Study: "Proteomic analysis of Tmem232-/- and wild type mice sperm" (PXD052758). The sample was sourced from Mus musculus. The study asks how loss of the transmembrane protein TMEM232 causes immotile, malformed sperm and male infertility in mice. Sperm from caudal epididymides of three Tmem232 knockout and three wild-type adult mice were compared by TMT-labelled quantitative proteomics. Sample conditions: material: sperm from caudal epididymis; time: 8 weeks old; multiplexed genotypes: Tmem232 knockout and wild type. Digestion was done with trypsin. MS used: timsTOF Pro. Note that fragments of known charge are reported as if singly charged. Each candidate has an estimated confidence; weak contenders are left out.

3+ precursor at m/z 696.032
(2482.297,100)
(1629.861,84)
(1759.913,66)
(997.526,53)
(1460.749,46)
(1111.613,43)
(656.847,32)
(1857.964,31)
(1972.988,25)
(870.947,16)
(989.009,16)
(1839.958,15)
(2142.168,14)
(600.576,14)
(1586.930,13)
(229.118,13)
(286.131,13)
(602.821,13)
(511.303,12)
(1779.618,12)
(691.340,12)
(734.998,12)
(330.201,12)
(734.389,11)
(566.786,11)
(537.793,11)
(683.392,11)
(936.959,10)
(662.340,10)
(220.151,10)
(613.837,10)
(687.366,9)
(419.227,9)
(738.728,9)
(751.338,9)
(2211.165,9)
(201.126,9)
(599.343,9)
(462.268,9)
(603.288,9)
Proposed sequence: LDVEGLFSNIESVHQISAK
Confidence: 0.90
Next best: none found
Mods: none | Elemental formula: C92H148N24O31 | Theoretical neutral mass: 2085.0742 Da | Intensity explained: 33% | Cleavages seen: 6 of 18 | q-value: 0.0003 | From protein: Rho guanine nucleotide exchange factor 38 (Arhgef38, Q80VK6)
Peak labels: y6 683.392, y10 1111.613, y12 2+ 656.847, y15 1629.861, y17 1857.964, y18 1972.988, b2 229.118, y16-H2O 2+ 870.947, y17-H2O 1839.958, a2 201.126